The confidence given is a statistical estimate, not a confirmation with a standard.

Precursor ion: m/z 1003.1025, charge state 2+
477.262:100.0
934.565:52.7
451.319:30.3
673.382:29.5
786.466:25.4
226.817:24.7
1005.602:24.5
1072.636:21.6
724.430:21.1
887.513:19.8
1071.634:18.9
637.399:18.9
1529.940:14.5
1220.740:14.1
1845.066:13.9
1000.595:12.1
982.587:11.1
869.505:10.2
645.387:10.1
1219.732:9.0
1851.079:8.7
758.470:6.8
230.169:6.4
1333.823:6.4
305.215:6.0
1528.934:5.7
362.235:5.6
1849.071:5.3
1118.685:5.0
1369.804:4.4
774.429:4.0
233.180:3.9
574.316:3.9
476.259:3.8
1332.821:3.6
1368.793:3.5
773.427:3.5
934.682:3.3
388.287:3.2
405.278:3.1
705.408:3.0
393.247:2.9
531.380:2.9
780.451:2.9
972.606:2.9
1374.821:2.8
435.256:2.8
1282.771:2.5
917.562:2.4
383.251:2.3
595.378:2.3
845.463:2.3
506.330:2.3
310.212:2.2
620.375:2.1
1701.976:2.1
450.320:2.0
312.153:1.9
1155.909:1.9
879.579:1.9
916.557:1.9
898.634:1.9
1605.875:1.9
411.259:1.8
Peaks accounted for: 305.215 = cleaved tag | 310.212 = int(PVI) | 312.153 = int(DPV) | 362.235 = b1 | 411.259 = int(PVIT) | 451.319 = y1 | 477.262 = b2 | 574.316 = b3 | 595.378 = int(PVITIA) | 620.375 = y2-NH3 | 637.399 = y2 | 645.387 = a4 | 673.382 = b4 | 724.430 = y3 | 758.470 = a5 | 786.466 = b5 | 869.505 = b6-H2O | 887.513 = b6 | 916.557 = y5-H2O | 934.565 = y5 | 972.606 = a7 | 982.587 = b7-H2O | 1000.595 = b7 | 1005.602 = y6 | 1071.634 = b8 | 1072.636 = b8+i | 1118.685 = y7 | 1219.732 = y8 | 1332.821 = y9 | 1368.793 = b11 | 1369.804 = b11+i | 1528.934 = y11
Peptide candidates: {"(+304.21)-GDPVITIAPLSWK(+304.21)": "99%"}
Molecular formula: C82[13C]14H155N17[15N]4O24
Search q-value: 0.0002

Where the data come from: Cleaved with trypsin. Mass spectrometer: Orbitrap Fusion Lumos.